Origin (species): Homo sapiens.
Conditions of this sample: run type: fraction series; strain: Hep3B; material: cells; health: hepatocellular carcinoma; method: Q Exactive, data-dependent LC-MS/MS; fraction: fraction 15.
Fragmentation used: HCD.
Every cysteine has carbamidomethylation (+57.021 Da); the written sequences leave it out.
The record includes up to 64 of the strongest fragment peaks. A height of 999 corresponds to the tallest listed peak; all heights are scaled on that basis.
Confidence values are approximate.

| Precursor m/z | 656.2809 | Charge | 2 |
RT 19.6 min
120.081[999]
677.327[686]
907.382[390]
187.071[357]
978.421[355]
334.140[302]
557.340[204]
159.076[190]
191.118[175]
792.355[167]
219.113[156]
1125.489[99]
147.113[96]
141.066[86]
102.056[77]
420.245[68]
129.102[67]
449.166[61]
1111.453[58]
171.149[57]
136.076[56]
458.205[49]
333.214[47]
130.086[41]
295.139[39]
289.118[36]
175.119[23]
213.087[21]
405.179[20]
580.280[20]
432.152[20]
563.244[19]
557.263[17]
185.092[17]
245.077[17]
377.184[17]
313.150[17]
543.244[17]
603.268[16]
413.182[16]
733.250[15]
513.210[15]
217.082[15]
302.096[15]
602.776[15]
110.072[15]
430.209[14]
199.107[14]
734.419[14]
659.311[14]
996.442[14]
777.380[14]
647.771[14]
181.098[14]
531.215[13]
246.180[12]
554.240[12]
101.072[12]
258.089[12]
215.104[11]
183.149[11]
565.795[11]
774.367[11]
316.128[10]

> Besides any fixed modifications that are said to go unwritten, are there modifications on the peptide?
No reportable modification.

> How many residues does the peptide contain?
The peptide has 12 residues.

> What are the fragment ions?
{"147.113": "y1", "246.180": "y2", "333.214": "y3", "420.245": "y4", "580.280": "y5", "677.327": "y6", "792.355": "y7", "907.382": "y8", "978.421": "y9", "1125.489": "y10", "563.244": "y10²⁺", "187.071": "b2", "334.140": "b3", "405.179": "b4", "129.102": "y1-H2O", "130.086": "y1-NH3", "554.240": "y10-H2O²⁺", "316.128": "b3-H2O", "159.076": "a2", "377.184": "a4", "647.771": "precursor-NH3²⁺", "185.092": "int. DP-CO", "191.118": "int. FA-CO", "213.087": "int. DP", "219.113": "int. FA", "258.089": "int. PC", "302.096": "int. ADD", "432.152": "int. PCSS", "449.166": "int. FADD", "102.056": "imm E", "120.081": "imm F"}

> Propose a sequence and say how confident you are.
GEFADDPCSSVK
Reliability: 99%

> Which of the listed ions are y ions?
y1, y2, y3, y4, y5, y6, y7, y8, y9 and y10.

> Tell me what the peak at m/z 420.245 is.
You are looking at y4 at m/z 420.245, which corresponds to the last 4 residues (SSVK), charge 1+.

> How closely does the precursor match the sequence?
The error is +1.8 ppm, given a calculated m/z of 656.2797.